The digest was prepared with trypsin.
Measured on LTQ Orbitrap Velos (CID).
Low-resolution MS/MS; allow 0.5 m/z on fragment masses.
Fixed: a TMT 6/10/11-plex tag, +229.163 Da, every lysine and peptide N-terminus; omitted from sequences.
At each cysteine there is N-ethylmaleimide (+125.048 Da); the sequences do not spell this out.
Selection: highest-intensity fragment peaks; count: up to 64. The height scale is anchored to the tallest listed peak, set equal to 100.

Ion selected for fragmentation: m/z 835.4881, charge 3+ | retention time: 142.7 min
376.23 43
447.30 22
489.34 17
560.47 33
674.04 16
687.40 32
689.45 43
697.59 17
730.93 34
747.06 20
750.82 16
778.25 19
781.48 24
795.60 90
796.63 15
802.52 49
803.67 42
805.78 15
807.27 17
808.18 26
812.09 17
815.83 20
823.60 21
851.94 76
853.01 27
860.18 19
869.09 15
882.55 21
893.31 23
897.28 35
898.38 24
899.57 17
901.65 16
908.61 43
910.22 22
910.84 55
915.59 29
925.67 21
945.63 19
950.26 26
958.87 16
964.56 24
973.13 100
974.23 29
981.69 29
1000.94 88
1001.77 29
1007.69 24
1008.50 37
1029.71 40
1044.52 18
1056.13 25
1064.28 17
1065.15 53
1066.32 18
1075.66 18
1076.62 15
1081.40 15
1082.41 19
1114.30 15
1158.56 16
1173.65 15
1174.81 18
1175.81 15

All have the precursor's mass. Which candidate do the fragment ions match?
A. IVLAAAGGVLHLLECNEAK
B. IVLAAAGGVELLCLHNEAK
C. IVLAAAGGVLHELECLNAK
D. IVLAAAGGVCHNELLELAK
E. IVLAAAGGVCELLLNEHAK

IVLAAAGGVCHNELLELAK, labeled D.

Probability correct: 0.99
Peaks accounted for: {"y1": 376.23, "y2": 447.30, "y3": 560.47, "b11++": 674.04, "y4": 689.45, "b5": 697.59, "b12++": 730.93, "b13++": 795.60, "y5": 802.52, "y11++": 812.09, "b14++": 851.94, "y13++": 869.09, "b8": 882.55, "b15++": 908.61, "y6": 915.59, "b16++": 973.13, "b9": 981.69, "b17++": 1029.71, "y7": 1044.52, "b18-H2O++": 1056.13, "b18++": 1065.15, "y8": 1158.56}